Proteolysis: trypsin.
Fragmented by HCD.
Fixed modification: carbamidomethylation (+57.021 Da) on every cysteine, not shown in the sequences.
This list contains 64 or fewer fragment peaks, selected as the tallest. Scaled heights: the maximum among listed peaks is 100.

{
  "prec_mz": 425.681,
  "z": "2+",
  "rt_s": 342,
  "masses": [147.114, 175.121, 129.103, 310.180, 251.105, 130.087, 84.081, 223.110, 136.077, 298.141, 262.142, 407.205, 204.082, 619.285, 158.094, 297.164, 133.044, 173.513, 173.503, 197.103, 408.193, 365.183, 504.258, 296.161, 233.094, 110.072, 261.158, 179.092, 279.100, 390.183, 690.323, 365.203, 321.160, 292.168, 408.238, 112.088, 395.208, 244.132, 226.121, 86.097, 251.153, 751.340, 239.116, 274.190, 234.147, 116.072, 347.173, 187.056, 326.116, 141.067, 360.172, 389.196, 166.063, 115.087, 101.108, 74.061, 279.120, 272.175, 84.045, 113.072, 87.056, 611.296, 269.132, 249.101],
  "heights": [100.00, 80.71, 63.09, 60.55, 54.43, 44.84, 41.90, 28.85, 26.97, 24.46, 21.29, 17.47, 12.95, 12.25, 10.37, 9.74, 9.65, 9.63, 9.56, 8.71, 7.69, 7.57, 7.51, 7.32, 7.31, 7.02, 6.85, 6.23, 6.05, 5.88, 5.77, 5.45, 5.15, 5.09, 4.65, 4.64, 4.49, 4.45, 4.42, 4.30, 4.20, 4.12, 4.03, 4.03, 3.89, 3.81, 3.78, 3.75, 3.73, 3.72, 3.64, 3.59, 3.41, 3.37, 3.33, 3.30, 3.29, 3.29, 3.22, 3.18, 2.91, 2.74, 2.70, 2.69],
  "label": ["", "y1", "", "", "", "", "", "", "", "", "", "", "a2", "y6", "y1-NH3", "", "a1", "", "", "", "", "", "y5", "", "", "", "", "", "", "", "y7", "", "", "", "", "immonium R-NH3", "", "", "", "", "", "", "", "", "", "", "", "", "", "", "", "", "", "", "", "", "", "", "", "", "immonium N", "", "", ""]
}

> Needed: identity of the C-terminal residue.
Arginine, R.

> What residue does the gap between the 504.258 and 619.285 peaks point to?
Observed difference: 115.027. Matching residue: aspartate (D). Residue mass: 115.027.

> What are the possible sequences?
CADNSGAR, probability 95%

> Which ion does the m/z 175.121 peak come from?
The ion y1 accounts for m/z 175.121: the last residue (R), charge 1+.

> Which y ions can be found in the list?
y1, y5, y6 and y7.